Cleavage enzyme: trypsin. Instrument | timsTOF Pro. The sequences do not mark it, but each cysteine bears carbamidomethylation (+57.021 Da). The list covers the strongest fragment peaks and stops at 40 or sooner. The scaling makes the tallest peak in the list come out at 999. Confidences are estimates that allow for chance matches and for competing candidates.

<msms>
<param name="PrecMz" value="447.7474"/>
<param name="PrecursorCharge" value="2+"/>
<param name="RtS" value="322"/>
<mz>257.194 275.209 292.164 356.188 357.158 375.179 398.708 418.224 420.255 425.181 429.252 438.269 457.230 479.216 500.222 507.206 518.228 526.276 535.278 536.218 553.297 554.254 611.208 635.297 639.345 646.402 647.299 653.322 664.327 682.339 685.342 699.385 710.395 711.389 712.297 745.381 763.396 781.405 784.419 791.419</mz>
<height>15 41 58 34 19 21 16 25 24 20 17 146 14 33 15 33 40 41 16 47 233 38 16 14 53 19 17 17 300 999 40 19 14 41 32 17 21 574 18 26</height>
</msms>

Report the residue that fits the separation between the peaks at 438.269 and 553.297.
The residue mass of aspartate (D) is 115.027, which matches the gap of 115.028.

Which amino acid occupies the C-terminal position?
Residue: lysine (K).

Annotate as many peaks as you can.
275.209 (y2 +KK) | 438.269 (y3 +Y) | 553.297 (y4 +D) | 682.339 (y5 +E) | 781.405 (y6 +V) | 457.230 (b4) | 535.278 (y4-H2O) | 664.327 (y5-H2O) | 763.396 (y6-H2O) | 292.164 (int(YK)) | 507.206 (int(VEDY))

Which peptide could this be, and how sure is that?
LVEDYKK (0.99)

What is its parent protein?
Keratin, type II cytoskeletal 2 epidermal (KRT2, P35908, Homo sapiens), residues 260 to 266.

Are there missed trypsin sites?
The chain stayed uncut after K6, which makes 1.

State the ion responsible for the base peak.
At m/z 682.339 the ion is y5, which denotes the last 5 residues (EDYKK), charge 1+.

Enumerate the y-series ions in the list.
y2, y3, y4, y5 and y6.